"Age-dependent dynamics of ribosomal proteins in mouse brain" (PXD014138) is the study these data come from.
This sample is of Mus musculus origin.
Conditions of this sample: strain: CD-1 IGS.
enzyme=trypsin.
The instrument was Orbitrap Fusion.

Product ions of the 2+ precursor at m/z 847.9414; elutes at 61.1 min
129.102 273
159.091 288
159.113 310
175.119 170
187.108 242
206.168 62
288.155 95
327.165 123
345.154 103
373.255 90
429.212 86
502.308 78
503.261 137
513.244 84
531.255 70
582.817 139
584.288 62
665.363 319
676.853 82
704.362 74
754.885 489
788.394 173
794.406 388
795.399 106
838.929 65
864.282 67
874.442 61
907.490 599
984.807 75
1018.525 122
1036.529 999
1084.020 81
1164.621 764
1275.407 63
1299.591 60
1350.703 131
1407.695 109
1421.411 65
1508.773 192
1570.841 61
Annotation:
- 175.119: y1
- 373.255: y3
- 665.363: y5
- 794.406: y6
- 907.490: y7
- 1036.529: y8
- 1164.621: y9
- 582.817: y9^2+
- 1350.703: y10
- 704.362: y11^2+
- 1508.773: y12
- 754.885: y12^2+
- 187.108: b2
- 288.155: b3
- 531.255: b5
- 788.394: b7
- 1018.525: y8-18
- 327.165: b4-18
- 513.244: b5-18
- 159.113: a2
- 503.261: a5
- 838.929: prec-18^2+
- 345.154: internal TGW
- 159.091: Imm-W
Rank 1: SVTGWKEIEYEVVR, probability 0.99
Mods: none
Elemental formula: C77H119N19O24
Monoisotopic mass: 1693.8675 Da
Bond coverage: 10 of 13
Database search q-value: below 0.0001
Protein match: Carbamoyl-phosphate synthase [ammonia], mitochondrial (Cps1, Q8C196)
Position in protein: 625-638
Observed mass: 1693.868 Da
Order not fixed by the main ion series: S1-V2, Y10-E11